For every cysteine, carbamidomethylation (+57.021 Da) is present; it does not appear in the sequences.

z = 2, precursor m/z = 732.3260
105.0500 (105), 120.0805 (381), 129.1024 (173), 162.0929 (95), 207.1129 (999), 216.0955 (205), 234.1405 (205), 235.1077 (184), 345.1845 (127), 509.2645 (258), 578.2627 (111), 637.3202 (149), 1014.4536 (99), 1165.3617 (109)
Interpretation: SFNTDDFQFQSK (high)
PTMs: none
Calculated mass: 1462.6365 Da
Matched intensity: 78%
Cleavages seen: 5 of 11
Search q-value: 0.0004
Taxon: Streptococcus pneumoniae
Neutral mass: 1462.637 Da
Peak annotations: a2 (207.1129); Imm-F (120.0805); y4 (509.2645); y2 (234.1405); int. NT (216.0955); b2 (235.1077); y5 (637.3202); y8 (1014.4536)

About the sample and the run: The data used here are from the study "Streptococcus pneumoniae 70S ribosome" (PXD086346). Taxonomy: Streptococcus pneumoniae TIGR4. Sample details: strain: TIGR4; material: purified 70S ribosome; extract: in-gel trypsin digest, three gel slices. Peptides were produced with trypsin as the protease. The spectra were recorded on Q Exactive HF.